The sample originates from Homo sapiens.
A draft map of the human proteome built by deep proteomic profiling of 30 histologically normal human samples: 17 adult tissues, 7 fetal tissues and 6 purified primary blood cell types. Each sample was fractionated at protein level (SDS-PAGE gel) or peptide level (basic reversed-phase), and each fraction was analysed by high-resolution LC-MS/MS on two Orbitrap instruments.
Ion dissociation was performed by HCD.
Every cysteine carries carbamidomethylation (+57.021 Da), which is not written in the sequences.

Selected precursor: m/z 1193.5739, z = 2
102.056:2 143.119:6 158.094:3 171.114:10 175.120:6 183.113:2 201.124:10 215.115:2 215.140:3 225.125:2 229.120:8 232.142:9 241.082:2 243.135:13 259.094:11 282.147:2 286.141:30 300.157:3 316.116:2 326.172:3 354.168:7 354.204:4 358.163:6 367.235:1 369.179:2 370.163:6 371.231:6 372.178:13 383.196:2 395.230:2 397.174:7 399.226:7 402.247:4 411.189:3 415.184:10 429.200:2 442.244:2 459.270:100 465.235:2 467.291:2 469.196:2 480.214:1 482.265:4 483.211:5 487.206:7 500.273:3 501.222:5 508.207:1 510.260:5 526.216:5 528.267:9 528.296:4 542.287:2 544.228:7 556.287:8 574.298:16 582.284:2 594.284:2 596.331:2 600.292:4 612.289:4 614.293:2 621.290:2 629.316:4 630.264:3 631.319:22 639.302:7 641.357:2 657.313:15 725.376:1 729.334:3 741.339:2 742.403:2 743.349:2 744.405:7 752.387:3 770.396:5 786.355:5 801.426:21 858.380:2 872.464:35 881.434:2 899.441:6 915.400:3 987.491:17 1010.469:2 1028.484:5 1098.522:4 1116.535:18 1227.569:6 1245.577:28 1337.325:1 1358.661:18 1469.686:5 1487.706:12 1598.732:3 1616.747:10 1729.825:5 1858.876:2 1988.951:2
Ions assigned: 102.056 Imm-E, 143.119 a2, 158.094 y1-NH3, 171.114 b2, 175.120 y1, 201.124 internal LD-CO, 215.115 y2-NH3, 215.140 internal LE-CO, 225.125 internal LE-H2O, 229.120 internal LD, 232.142 y2, 241.082 internal EE-H2O, 243.135 internal LE, 259.094 internal EE, 286.141 b3, 316.116 internal EDA, 354.168 internal LEE-H2O, 358.163 internal DLE, 371.231 a4, 372.178 internal LEE, 399.226 b4, 402.247 y4, 442.244 y5-NH3, 459.270 y5, 487.206 internal DLEE, 500.273 a5, 501.222 internal EELE, 510.260 b5-H2O, 528.267 b5, 574.298 y6, 614.293 y7-NH3, 629.316 a6, 631.319 y7, 639.302 b6-H2O, 657.313 b6, 742.403 a7, 744.405 y8, 752.387 b7-H2O, 770.396 b7, 801.426 y9, 872.464 y10, 881.434 b8-H2O, 899.441 b8, 987.491 y11, 1010.469 b9-H2O, 1028.484 b9, 1098.522 y12-H2O, 1116.535 y12, 1227.569 y13-H2O, 1245.577 y13, 1358.661 y14, 1469.686 y15-H2O, 1487.706 y15, 1598.732 y16-H2O, 1616.747 y16, 1729.825 y17, 1858.876 y18
Best candidate: GLDLEELEEIEEDAGLGN[Deamidated]GGLGR 50%; alternatively GLDIEELEEIEEDAGLGN[Deamidated]GGLGR 50%